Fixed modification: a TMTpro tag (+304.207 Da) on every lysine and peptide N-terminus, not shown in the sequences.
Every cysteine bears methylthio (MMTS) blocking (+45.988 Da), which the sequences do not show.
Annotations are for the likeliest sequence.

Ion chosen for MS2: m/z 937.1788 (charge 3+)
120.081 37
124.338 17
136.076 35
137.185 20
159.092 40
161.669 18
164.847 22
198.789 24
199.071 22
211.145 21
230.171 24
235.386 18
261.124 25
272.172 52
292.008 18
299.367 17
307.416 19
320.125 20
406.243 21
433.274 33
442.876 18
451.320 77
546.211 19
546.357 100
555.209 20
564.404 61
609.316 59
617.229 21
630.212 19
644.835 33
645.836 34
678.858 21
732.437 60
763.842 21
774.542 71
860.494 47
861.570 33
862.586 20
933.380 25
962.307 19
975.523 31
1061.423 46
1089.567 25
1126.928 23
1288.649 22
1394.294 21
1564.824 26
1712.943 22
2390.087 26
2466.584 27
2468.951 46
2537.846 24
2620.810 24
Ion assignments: immonium F at 120.081, immonium W at 159.092, int FGD at 320.125, b1 at 433.274, y1 at 451.320, b2 at 546.357, y2 at 564.404, b3 at 732.437, y4 at 774.542, b4 at 860.494, y5 at 861.570, b5 at 975.523, b6 at 1089.567
Candidate peptides:
#1 QIWQDNQALFGDEVSPLLK - 0.99
Theoretical neutral mass: 2808.5307 Da
Bond coverage: 10 of 18
Source protein: Negative elongation factor B (NELFB, Q8WX92)
Order not fixed by the main ion series: Q7-V14, P16-L17

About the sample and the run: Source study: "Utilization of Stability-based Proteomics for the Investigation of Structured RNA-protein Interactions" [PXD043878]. Species of origin: Homo sapiens. Recorded for this sample: strain: LNCaP; material: nuclear lysate. Proteolytic enzyme: trypsin. Which instrument and fragmentation? Orbitrap Exploris 480 and HCD.